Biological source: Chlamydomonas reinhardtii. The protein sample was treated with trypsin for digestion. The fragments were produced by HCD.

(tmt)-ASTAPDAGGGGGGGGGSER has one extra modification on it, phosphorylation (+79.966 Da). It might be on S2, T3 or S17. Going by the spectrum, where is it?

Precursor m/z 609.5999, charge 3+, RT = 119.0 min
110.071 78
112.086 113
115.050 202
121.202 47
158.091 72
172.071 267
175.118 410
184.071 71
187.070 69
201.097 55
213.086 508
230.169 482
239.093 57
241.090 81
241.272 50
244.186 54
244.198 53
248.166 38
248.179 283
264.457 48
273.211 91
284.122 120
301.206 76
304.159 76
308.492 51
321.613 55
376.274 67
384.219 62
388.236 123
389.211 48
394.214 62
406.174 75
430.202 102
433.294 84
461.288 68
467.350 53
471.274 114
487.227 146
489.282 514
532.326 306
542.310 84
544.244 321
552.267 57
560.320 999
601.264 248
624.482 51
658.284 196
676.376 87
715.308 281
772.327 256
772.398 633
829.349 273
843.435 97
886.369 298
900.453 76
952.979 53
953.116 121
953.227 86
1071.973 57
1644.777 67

Site assignment: S17 ((tmt)-ASTAPDAGGGGGGGGGS(ph)ER). A fit to b(3) at 489.282, b(4) at 560.320 and b(6) at 772.398 is obtained with S17 and not with T3. Looking at b(3) at 489.282, b(4) at 560.320 and b(6) at 772.398, the match is with S17, not with S2.

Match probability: 0.99
Ion assignments: 175.118 = y(1), 304.159 = y(2), 321.613 = y(6)^2, 301.206 = b(1), 388.236 = b(2), 489.282 = b(3), 560.320 = b(4), 772.398 = b(6), 843.435 = b(7), 900.453 = b(8), 158.091 = y(1)-NH3, 430.202 = y(4)-H3PO4, 487.227 = y(5)-H3PO4, 544.244 = y(6)-H3PO4, 601.264 = y(7)-H3PO4, 658.284 = y(8)-H3PO4, 715.308 = y(9)-H3PO4, 772.327 = y(10)-H3PO4, 829.349 = y(11)-H3PO4, 886.369 = y(12)-H3PO4, 471.274 = b(3)-H2O, 542.310 = b(4)-H2O, 273.211 = a(1), 461.288 = a(3), 532.326 = a(4), 115.050 = internal GG, 172.071 = internal GGG, 187.070 = internal DA, 213.086 = internal PD, 284.122 = internal APD, 112.086 = imm R-NH3, 230.169 = cleaved tag